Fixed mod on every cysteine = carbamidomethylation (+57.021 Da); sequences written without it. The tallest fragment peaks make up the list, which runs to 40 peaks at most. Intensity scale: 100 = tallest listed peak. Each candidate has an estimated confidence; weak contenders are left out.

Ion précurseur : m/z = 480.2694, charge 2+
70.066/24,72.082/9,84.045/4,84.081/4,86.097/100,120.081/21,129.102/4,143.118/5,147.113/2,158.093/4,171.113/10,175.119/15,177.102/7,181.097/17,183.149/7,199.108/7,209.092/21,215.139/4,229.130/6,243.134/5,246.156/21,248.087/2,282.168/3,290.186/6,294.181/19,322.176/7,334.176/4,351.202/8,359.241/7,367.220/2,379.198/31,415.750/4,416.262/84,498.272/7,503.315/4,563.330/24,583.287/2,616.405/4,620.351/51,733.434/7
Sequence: EPLGFGIAR
Certainty: 99%
Chemical formula: C44H70N12O12 | Theoretical neutral mass: 958.5236 Da | Precursor error: +0.7 ppm | Explained intensity: 81% | Protein match: 2,3,4,5-tetrahydropyridine-2,6-dicarboxylate N-succinyltransferase (dapD, O25343) | Location: 20-28 | Taxon: Helicobacter pylori | Order not shown by the fragments: none
Fragment matches: 175.119 y1 | 246.156 y2 | 359.241 y3 | 416.262 y4 | 563.330 y5 | 282.168 y5++ | 620.351 y6 | 733.434 y7 | 367.220 y7++ | 415.750 y8++ | 158.093 y1-NH3 | 229.130 y2-NH3 | 209.092 b2-H2O | 322.176 b3-H2O | 379.198 b4-H2O | 583.287 b6-H2O | 199.108 a2 | 143.118 int LG-CO | 171.113 int LG | 70.066 P immonium | 84.045 E-H2O immonium | 86.097 L/I immonium | 120.081 F immonium

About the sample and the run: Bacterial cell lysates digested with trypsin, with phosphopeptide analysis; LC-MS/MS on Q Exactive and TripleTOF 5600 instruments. Recorded for this sample: organism: Helicobacter pylori. The protein sample was treated with trypsin for digestion.